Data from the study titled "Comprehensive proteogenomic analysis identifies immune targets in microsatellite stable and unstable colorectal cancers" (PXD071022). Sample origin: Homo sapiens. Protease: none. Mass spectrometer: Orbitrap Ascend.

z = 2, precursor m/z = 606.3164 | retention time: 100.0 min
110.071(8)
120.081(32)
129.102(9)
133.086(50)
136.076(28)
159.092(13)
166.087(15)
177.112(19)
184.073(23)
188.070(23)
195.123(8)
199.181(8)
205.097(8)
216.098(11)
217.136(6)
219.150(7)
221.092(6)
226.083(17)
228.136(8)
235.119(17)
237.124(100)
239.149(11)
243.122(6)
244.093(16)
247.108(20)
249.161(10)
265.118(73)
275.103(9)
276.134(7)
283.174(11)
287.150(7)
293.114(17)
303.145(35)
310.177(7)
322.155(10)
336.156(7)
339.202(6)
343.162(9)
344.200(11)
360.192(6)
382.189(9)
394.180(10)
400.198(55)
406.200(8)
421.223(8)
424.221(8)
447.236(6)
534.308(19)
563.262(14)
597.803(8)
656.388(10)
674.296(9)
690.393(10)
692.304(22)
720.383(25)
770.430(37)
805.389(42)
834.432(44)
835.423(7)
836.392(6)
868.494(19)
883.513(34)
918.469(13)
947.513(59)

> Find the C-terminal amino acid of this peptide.
Residue: methionine (M).

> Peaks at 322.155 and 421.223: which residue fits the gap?
The gap is 99.068, which matches valine (V), residue mass 99.068.

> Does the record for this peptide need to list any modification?
Yes, the peptide carries oxidation on M9.

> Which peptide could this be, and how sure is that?
- TYLNWLVRM[+15.9949] 99%

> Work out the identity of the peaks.
237.124 -> a2 | 265.118 -> b2 | 947.513 -> y7 | 834.432 -> y6 | 770.430 -> y6-CH4SO | 883.513 -> y7-CH4SO | 136.076 -> imm(Y) | 720.383 -> y5 | 247.108 -> b2-H2O | 534.308 -> y4 | 159.092 -> imm(W) | 322.155 -> y2 | 656.388 -> y5-CH4SO | 421.223 -> y3 | 597.803 -> precursor-NH3++ | 360.192 -> b3-H2O
Further peaks fit a co-eluting peptide: EYIIEYPHF (2+), giving 166.087 -> y1 | 293.114 -> b2 | 303.145 -> y2 | 400.198 -> y3 | 406.200 -> b3 | 563.262 -> y4 | 692.304 -> y5 | 805.389 -> y6 | 918.469 -> y7